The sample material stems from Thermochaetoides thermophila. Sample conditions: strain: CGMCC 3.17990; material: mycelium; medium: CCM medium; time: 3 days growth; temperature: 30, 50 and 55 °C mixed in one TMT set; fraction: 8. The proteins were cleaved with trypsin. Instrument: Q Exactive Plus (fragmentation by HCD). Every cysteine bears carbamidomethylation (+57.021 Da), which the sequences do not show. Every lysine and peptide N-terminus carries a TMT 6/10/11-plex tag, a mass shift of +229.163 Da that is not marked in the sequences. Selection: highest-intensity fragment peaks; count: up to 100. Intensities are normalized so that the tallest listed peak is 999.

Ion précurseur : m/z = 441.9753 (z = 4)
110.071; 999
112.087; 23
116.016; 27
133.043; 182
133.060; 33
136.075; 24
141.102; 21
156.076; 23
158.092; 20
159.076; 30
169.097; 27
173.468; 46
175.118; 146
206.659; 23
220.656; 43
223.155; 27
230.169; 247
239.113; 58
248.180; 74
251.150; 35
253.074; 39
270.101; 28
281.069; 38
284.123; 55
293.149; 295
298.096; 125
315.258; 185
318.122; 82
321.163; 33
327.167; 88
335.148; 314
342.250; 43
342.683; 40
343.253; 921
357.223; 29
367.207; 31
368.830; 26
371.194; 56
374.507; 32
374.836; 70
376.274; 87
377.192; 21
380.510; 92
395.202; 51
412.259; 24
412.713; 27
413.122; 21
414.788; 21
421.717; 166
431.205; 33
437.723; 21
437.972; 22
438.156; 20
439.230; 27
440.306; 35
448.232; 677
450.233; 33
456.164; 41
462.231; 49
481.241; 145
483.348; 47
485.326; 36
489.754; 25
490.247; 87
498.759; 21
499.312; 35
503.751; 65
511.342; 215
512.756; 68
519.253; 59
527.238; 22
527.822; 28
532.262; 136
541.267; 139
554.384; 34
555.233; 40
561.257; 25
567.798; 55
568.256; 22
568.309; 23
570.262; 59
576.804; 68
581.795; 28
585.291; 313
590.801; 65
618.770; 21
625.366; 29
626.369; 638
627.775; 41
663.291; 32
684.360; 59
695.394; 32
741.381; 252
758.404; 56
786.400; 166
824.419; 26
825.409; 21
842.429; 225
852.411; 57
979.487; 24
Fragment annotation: y1 at 175.118, y2 at 335.148, y3 at 448.232, y4 at 585.291, y4²⁺ at 293.149, y5 at 684.360, y5²⁺ at 342.683, y6 at 741.381, y6²⁺ at 371.194, y7 at 842.429, y7²⁺ at 421.717, y8 at 979.487, y8²⁺ at 490.247, y8³⁺ at 327.167, y9²⁺ at 570.262, y9³⁺ at 380.510, y10²⁺ at 627.775, y11²⁺ at 663.291, b1 at 343.253, b2 at 440.306, b3 at 511.342, b4 at 626.369, b5 at 786.400, b6²⁺ at 462.231, b7²⁺ at 512.756, b8²⁺ at 541.267, b9²⁺ at 590.801, y1-NH3 at 158.092, y2-NH3 at 318.122, y3-NH3 at 431.205, y7-H2O at 824.419, y7-H2O²⁺ at 412.713, y8-H2O²⁺ at 481.241, y9-H2O²⁺ at 561.257, y10-H2O²⁺ at 618.770, b7-H2O²⁺ at 503.751, b8-H2O²⁺ at 532.262, b9-H2O²⁺ at 581.795, a1 at 315.258, a3 at 483.348, a5 at 758.404, internal PA-CO at 141.102, internal TG at 159.076, internal PA at 169.097, internal HL-CO at 223.155, internal HT at 239.113, internal HL at 251.150, internal CH-CO at 270.101, internal PAD at 284.123, internal CH at 298.096, internal HTGV at 395.202, internal DCH at 413.122, internal CHTG at 456.164, H immonium at 110.071, R-NH3 immonium at 112.087, C(cam) immonium at 133.043, cleaved tag at 230.169
Candidate: LPADCHTGVHLCR
Certainty: confident, 99%
Competing matches: nothing close
Chemical formula: C71[13C]4H122N23[15N]O21S2
Monoisotopic mass: 1763.8762 Da
Precursor mass error: -2.3 ppm
Share of listed intensity explained: 84%
Cleavages seen: 12 of 12
Organism: Chaetomium thermophilum
Precursor neutral mass: 1763.872 Da
Order taken from the database: none